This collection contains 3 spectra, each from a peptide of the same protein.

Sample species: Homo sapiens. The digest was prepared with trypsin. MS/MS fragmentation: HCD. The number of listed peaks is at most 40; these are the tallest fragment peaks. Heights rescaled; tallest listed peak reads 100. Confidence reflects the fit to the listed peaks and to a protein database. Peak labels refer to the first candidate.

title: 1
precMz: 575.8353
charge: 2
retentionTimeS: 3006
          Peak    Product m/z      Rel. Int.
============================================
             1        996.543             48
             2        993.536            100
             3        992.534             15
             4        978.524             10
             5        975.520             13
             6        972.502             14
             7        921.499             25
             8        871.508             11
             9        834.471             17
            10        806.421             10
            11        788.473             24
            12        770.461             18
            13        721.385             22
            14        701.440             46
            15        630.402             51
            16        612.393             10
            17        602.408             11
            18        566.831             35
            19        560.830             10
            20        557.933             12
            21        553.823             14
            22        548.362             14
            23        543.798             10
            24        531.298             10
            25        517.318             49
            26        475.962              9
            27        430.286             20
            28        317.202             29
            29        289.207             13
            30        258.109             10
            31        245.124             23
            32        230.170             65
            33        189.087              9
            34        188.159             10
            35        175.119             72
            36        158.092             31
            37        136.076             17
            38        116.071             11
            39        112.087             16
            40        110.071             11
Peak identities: 175.119 (y1 +R), 721.385 (y7), 834.471 (y8 +L), 317.202 (b1 +(tmt)-S), 430.286 (b2 +L), 517.318 (b3 +S), 630.402 (b4 +L), 701.440 (b5 +A), 788.473 (b6 +S), 158.092 (y1-NH3), 245.124 (y2-NH3), 612.393 (b4-H2O), 770.461 (b6-H2O), 871.508 (b7-H2O), 289.207 (a1), 602.408 (a4), 566.831 (prec-H2O^2+), 189.087 (int. ST), 112.087 (Imm-R-NH3), 230.170 (whole tag)
First choice: (tmt)-SLSLASTSR [99%]

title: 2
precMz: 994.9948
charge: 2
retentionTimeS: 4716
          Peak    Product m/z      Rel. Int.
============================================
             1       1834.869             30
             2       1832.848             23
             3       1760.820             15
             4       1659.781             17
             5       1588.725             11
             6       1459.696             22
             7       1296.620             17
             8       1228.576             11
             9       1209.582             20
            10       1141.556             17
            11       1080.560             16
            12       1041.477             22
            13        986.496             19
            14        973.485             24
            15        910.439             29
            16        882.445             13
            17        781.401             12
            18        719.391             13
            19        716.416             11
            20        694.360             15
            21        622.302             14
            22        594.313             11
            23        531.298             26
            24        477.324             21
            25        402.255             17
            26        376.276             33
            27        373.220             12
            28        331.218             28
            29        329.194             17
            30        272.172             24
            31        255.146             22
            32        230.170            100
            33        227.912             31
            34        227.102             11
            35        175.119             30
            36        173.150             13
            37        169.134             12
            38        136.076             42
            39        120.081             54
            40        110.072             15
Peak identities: 175.119 (y1 +R), 272.172 (y2 +P), 373.220 (y3 +T), 331.218 (b1 +(tmt)-T), 402.255 (b2 +A), 531.298 (b3 +E), 694.360 (b4 +Y), 781.401 (b5 +S), 910.439 (b6 +E), 1041.477 (b7 +M), 255.146 (y2-NH3), 882.445 (a6), 120.081 (Imm-F), 136.076 (Imm-Y), 230.170 (whole tag)
First choice: (tmt)-TAEYSEMVSLFETPR [99%]

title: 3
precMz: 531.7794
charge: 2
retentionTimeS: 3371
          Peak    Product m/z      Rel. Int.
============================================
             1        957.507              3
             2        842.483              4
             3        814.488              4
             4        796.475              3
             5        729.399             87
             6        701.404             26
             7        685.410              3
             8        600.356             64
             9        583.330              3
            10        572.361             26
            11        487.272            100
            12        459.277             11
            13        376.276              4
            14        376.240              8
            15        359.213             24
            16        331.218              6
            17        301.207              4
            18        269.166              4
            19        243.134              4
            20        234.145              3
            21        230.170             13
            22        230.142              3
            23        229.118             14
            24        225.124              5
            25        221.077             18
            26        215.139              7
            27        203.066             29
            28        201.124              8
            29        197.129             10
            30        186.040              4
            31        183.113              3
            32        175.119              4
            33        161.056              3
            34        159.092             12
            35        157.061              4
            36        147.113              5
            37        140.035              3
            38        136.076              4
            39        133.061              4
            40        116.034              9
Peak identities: 221.077 (y2 +DS), 359.213 (b1 +(tmt)-E), 487.272 (b2 +Q), 600.356 (b3 +L), 729.399 (b4 +E), 842.483 (b5 +L), 957.507 (b6 +D), 203.066 (y2-H2O), 583.330 (b3-NH3), 331.218 (a1), 459.277 (a2), 572.361 (a3), 701.404 (a4), 814.488 (a5), 201.124 (int. LD-CO), 215.139 (int. LE-CO), 225.124 (int. LE-H2O), 229.118 (int. LD), 243.134 (int. LE), 230.170 (whole tag)
First choice: (tmt)-EQLELDS [99%]

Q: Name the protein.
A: Intermembrane lipid transfer protein VPS13D (VPS13D, Q5THJ4).